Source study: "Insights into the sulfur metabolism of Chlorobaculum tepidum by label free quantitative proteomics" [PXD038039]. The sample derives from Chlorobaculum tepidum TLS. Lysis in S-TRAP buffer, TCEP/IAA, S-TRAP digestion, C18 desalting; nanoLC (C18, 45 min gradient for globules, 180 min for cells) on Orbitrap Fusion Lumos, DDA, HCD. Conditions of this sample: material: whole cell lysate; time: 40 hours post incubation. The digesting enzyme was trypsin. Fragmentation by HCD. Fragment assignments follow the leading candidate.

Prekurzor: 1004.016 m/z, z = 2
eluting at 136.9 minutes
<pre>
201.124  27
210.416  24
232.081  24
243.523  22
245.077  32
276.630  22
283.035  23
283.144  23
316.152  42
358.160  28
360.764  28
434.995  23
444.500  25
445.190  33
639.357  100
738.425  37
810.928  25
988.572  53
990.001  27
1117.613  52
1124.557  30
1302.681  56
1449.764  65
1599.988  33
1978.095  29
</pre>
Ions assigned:
* 639.357 = y7
* 738.425 = y8 +V
* 988.572 = y10 +HL
* 1117.613 = y11 +E
* 1302.681 = y13 +GQ
* 1449.764 = y14 +F
* 201.124 = b2 +SI
* 316.152 = b3 +D
* 445.190 = b4 +E
* 245.077 = internal-DE
* 358.160 = internal-IDE
Leading candidate: SIDELFGQEHLVGPGGPVR
Posterior probability: 0.99
PTMs: none | Elemental formula: C89H139N25O28 | Theoretical neutral mass: 2006.0221 Da | Share of listed intensity explained: 59% | Bonds covered: 9 of 18 | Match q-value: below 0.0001 | Protein match: Replication-associated recombination protein A (CT0757, Q8KED2) | Species: Chlorobaculum tepidum | Measured neutral mass: 2006.017 Da | Order not fixed by the main ion series: S1-I2, G7-Q8, H10-L11, G13-R19